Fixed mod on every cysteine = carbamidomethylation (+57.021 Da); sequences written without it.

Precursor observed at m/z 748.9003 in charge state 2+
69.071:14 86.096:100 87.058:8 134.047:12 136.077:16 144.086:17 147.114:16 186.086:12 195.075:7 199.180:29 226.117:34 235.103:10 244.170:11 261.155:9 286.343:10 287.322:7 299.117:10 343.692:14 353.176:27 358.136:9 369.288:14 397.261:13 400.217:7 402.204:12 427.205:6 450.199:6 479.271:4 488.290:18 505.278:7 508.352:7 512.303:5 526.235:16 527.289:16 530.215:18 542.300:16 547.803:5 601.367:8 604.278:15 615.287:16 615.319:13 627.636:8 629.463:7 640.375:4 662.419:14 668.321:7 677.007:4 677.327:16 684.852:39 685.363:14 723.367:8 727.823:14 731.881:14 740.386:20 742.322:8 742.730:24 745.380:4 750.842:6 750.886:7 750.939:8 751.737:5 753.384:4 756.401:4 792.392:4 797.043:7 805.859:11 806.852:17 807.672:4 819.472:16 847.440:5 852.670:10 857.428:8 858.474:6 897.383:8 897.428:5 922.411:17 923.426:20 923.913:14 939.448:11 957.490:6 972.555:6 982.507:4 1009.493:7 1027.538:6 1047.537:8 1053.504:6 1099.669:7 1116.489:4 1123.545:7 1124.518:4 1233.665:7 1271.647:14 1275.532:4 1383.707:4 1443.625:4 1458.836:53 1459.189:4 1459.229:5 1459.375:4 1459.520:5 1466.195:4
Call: ILGQEVAFININK with a potassium ion in place of a proton (+37.956 Da); the site is not settled (60%)
Neutral mass: 1495.786 Da
Fragment ions: 86.096 (imm. L/I); 147.114 (y1); 199.180 (a2); 261.155 (y2); 488.290 (y4); 601.367 (y5); 740.386 (p-NH3++); 819.472 (y7); 1009.493 (b9); 1123.545 (b10); 1383.707 (y12)

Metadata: The enzyme used for digestion was trypsin. The fragments were produced by CID.